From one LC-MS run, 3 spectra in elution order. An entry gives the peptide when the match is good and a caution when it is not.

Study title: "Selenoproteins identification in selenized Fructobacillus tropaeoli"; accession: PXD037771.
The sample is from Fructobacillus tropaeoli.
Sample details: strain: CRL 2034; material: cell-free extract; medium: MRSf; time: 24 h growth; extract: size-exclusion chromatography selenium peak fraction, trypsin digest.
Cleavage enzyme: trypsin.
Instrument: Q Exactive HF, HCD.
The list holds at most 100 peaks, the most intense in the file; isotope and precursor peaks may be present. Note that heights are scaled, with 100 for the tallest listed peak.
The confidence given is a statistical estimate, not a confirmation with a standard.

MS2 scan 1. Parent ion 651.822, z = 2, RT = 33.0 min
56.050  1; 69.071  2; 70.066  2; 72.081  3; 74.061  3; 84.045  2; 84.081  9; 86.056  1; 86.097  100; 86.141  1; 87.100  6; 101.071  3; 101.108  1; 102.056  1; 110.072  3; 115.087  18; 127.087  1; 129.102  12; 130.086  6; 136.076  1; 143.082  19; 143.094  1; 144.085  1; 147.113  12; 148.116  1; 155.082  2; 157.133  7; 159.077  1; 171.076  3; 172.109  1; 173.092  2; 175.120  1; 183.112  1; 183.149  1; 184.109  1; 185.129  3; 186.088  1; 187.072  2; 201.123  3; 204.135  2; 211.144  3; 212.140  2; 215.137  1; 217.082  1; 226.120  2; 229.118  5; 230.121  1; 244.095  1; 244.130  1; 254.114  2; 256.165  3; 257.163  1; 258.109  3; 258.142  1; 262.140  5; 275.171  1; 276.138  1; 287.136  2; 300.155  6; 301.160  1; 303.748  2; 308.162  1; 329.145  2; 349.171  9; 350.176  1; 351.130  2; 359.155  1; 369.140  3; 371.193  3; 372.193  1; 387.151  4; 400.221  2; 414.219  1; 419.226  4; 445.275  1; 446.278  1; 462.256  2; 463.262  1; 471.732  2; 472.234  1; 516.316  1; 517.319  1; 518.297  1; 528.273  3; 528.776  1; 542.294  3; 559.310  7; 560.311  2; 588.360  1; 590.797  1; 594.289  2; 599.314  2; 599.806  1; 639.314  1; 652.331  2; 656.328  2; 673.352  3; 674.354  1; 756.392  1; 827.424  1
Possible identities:
- AADAADAAVTNANK: unlikely, 25%
Peak annotations: imm. V (72.081); imm. T (74.061); imm. K-NH3 (84.081); imm. K (101.108); a2 (115.087); y1-H2O (129.102); y1-NH3 (130.086); b2 (143.082); b2 13C (144.085); y1 (147.113); y1 13C (148.116); y2-NH3 (244.130); b3 (258.109); b4 (329.145)
Further peaks fit a co-eluting peptide: ADIATDQAAGLQK, charge 2, m/z 651.34; its peaks: b2 (187.072); y2 (275.171); b3 (300.155); b4 (371.193); y4 (445.275); y5 (516.316)

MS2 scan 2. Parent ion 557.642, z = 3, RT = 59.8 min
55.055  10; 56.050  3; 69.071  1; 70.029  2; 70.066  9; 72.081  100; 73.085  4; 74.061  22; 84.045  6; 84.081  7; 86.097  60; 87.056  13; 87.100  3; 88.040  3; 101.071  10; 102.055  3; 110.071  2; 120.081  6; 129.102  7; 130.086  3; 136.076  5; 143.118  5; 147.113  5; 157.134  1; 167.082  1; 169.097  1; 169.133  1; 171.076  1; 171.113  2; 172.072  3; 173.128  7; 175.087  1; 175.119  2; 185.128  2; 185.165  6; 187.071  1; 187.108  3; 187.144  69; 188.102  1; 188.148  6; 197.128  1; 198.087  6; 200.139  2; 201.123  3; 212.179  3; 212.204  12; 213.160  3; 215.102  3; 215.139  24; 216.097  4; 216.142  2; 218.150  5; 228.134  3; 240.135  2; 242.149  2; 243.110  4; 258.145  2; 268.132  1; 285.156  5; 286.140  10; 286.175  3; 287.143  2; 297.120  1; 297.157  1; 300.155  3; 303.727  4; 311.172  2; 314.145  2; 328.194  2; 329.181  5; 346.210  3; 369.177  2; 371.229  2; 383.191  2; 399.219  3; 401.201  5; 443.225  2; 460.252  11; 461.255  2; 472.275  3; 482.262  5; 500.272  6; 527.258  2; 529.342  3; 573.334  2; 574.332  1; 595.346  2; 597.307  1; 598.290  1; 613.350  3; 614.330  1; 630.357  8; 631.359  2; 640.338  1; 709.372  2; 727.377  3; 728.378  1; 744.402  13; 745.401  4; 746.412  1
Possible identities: not identified

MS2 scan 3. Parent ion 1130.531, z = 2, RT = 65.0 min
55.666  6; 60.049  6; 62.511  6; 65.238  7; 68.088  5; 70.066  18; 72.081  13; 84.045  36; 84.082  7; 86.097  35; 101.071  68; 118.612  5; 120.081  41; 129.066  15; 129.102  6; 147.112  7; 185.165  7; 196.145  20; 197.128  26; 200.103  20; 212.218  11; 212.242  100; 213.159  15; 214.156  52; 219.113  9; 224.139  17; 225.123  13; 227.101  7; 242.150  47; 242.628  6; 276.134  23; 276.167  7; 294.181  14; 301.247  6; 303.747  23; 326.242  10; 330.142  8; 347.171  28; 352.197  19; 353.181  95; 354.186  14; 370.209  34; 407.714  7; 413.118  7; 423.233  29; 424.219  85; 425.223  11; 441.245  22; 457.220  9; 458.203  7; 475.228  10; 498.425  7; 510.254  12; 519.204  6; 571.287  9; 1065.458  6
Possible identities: unidentified